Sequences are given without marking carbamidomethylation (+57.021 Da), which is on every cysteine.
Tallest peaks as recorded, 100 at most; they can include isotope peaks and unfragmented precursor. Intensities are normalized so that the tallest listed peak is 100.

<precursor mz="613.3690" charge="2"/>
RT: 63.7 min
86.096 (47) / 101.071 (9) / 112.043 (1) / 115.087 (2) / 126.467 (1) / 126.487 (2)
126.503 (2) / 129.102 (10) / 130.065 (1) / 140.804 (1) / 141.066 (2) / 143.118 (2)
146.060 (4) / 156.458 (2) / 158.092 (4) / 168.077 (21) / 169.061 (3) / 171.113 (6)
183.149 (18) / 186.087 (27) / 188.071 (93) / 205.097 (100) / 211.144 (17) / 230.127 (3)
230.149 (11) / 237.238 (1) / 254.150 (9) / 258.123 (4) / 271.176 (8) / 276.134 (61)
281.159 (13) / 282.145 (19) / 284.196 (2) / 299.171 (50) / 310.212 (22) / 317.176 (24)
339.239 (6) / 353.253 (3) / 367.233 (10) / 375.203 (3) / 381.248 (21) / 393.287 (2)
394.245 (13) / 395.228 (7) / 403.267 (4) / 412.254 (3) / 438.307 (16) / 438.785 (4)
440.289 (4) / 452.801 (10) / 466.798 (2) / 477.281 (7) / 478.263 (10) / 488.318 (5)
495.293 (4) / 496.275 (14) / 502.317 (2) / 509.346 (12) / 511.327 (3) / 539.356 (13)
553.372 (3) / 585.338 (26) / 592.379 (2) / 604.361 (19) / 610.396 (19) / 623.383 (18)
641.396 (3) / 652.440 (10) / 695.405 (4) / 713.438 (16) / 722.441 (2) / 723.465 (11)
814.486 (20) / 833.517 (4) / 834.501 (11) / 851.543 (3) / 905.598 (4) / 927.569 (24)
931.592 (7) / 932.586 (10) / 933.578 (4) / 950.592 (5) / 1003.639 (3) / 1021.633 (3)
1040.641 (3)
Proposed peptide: QGIITKPIVAW (99%)
Modifications: none | Theoretical neutral mass: 1224.7230 Da | Error: +0.3 ppm | Matched intensity: 70% | Bond coverage: 8 of 10 | Source protein: ATP citrate synthase (acl1, A0A8S8ZNB4) | Protein positions: 293-303 | Protein's organism: Sordaria macrospora | Precursor neutral mass: 1224.723 Da | Termini: one end was not made by the enzyme | Stretches of unproven order: Q1-G2, P7-I8
Peak assignments: imm(L/I) 86.096, a1 101.071, internal-GI-28 143.118, a2 158.092, b2-18 168.077, b2-17 169.061, internal-GI 171.113, internal-PI-28 183.149, b2 186.087, y1 205.097, internal-PI 211.144, internal-TK 230.149, y2-18 258.123, a3 271.176, y2 276.134, b3-18 281.159, b3-17 282.145, internal-GII 284.196, b3 299.171, internal-PIV 310.212, internal-KPI 339.239, y3 375.203, internal-PIVA 381.248, b4-18 394.245, b4-17 395.228, b4 412.254, internal-KPIV 438.307, internal-ITKP 440.289, b9-18^2 466.798, b5-18 495.293, b5-17 496.275, b10-18^2 502.317, b10^2 511.327, y5 585.338, precursor-18^2 604.361, b6-18 623.383, b6 641.396, y6 713.438, y7 814.486, b8-18 833.517, b8-17 834.501, b8 851.543, y8 927.569, b9-18 932.586, b9-17 933.578, b9 950.592, b10-18 1003.639, b10 1021.633, y9 1040.641

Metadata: The sample originates from Sordaria macrospora. Mycelium ground in liquid nitrogen, buffer extraction, ethanol precipitation, trypsin or GluC digestion; fractionated peptides on Ultimate 3000 nanoLC with Q Exactive HF, or unfractionated on Orbitrap Fusion Lumos for label-free quantification and PRM; PEAKS searches. Sample conditions: strain: R19027 (wild type); genotype: wild type; genome: PRJNA391581; material: mycelium; time: 7 days; medium: BMM liquid medium; method: trypsin digestion, pH 8. Enzyme used for proteolysis: trypsin.